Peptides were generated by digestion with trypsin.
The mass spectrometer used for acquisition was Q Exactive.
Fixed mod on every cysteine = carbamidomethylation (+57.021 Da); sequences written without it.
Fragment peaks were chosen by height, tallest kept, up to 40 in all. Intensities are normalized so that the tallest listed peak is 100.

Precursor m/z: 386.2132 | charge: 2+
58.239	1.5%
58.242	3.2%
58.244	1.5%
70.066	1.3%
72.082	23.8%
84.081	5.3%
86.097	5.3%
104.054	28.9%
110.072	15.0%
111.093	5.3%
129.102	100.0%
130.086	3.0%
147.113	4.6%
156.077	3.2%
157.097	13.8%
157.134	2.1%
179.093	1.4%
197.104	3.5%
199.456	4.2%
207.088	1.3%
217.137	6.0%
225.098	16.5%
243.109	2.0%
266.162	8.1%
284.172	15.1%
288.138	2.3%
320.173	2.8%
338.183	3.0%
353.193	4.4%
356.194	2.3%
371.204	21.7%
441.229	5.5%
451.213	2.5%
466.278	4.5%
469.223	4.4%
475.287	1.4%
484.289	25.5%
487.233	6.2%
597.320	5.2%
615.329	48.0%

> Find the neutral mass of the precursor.
Subtract 1.00728 from the m/z and multiply the result by 2: 770.412 Da.

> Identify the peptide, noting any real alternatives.
1) GVMLSHK: confident, 99%

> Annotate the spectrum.
- 72.082: immonium V
- 84.081: immonium K-17
- 86.097: immonium L/I
- 104.054: immonium M
- 110.072: immonium H
- 129.102: a2
- 130.086: y1-17
- 147.113: y1
- 157.097: b2
- 197.104: int. SH-28
- 207.088: int. SH-18
- 225.098: int. SH
- 266.162: y2-18
- 284.172: y2
- 288.138: b3
- 320.173: int. LSH-18
- 338.183: int. LSH
- 353.193: y3-18
- 371.204: y3
- 466.278: y4-18
- 469.223: int. MLSH
- 484.289: y4
- 597.320: y5-18
- 615.329: y5